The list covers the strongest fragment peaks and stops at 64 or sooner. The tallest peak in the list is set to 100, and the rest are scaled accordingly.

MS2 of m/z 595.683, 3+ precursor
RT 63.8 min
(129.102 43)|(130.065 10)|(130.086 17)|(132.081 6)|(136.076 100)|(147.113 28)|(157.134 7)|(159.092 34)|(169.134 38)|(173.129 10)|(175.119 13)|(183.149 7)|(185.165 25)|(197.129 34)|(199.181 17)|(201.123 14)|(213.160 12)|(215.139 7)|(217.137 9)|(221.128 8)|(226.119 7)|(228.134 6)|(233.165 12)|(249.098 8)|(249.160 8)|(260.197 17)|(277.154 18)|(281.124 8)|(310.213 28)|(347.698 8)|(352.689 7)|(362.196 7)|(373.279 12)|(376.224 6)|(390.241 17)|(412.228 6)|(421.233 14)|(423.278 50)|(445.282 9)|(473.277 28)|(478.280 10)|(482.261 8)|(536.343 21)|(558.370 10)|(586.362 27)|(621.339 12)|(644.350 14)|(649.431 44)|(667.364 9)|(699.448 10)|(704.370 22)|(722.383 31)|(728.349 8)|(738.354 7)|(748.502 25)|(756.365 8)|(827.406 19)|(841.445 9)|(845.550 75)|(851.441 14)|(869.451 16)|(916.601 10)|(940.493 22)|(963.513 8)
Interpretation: IVQHE(me)TFAPVLYLIK [low, 60%]; else IVQHE(me)TFAPVLYLLK [very low, 25%]
Explained peaks, assuming the first: 147.113 -> y1, 260.197 -> y2, 373.279 -> y3, 536.343 -> y4, 649.431 -> y5, 748.502 -> y6, 845.550 -> y7, 423.278 -> y7 2+, 916.601 -> y8, 213.160 -> b2, 478.280 -> b4, 621.339 -> b5, 722.383 -> b6, 869.451 -> b7, 940.493 -> b8, 129.102 -> y1-H2O, 130.086 -> y1-NH3, 704.370 -> b6-H2O, 352.689 -> b6-H2O 2+, 851.441 -> b7-H2O, 185.165 -> a2, 169.134 -> PV-CO internal, 197.129 -> PV internal, 228.134 -> VQ internal, 249.160 -> LY-CO internal, 277.154 -> LY internal, 281.124 -> HE(me) internal, 310.213 -> PVL internal, 376.224 -> VLY internal, 390.241 -> LYL internal, 473.277 -> PVLY internal, 586.362 -> PVLYL internal, 699.448 -> PVLYLI internal, 136.076 -> immonium Y

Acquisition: The sample was obtained from Maribacter sp. MAR_2009_72. Experimental condition: strain: MAR_2009_72 (DSM 29384); material: cells; medium: HaHa_100V with 0.3 g/L casamino acids; treatment: galactose; dose: 2 g/L; time: harvest at OD600 0.25. The enzyme used for digestion was trypsin. Which instrument and fragmentation? Q Exactive HF and HCD.